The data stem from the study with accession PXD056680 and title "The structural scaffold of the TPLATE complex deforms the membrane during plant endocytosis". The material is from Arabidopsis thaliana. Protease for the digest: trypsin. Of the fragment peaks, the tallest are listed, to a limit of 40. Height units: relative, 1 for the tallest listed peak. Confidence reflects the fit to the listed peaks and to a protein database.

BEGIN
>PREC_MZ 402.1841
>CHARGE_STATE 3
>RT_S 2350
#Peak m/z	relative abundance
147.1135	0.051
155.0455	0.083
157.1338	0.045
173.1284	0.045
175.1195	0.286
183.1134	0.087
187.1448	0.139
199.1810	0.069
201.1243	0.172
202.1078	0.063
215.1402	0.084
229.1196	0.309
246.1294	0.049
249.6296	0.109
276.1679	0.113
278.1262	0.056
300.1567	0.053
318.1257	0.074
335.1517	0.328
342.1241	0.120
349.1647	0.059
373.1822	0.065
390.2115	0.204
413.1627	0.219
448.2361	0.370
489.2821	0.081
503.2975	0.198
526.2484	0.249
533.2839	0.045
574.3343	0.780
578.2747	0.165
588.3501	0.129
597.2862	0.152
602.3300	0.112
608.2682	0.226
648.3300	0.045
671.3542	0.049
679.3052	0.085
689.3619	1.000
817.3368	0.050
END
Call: M[Oxidation]H[Carbamidomethyl]ALAC[Carbamidomethyl]IC[Carbamidomethyl]R 55%; else [Carbamidomethyl]-M[Oxidation]HALAC[Carbamidomethyl]IC[Carbamidomethyl]R 20%
The doubt is over which residue is modified.
Fragment assignments, taking the likeliest candidate: y1 (175.1195) | b2-CH4SO (278.1262) | y2-NH3 (318.1257) | y2 (335.1517) | b2 (342.1241) | b3-CH4SO (349.1647) | b3 (413.1627) | y3 (448.2361) | b4 (526.2484) | b5-CH4SO (533.2839) | b5 (597.2862) | y4 (608.2682) | y5 (679.3052)